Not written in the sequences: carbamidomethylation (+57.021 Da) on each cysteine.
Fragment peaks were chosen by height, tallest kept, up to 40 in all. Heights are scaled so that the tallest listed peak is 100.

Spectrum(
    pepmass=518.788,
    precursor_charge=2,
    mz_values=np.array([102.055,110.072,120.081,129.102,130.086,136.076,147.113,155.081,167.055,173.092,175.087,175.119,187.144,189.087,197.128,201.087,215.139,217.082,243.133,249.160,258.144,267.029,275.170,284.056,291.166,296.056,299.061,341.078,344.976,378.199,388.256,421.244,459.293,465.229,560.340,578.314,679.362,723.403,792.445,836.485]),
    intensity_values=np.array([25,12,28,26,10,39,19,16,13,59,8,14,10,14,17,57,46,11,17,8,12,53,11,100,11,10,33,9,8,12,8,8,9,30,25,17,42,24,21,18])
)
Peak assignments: 173.092 a2, 201.087 b2, 136.076 Y immonium, 129.102 y1-H2O, 560.340 y5, 102.055 E immonium, 723.403 y6, 147.113 y1, 836.485 y7, 378.199 int LYT, 258.144 y2-NH3, 275.170 y2, 130.086 y1-NH3, 459.293 y4, 388.256 y3
Peptide: AELYTALQK (very high, 99%)
Explained intensity: 39%
Bond coverage: 7 of 8
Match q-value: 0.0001

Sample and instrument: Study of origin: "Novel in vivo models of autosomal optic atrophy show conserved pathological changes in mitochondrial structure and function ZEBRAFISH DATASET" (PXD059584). Organism: Danio rerio. The enzyme used for digestion was trypsin. Acquisition instrument: Q Exactive. Peaks come from MaxQuant's processed lists, in which most multiply charged fragments are given as 1+.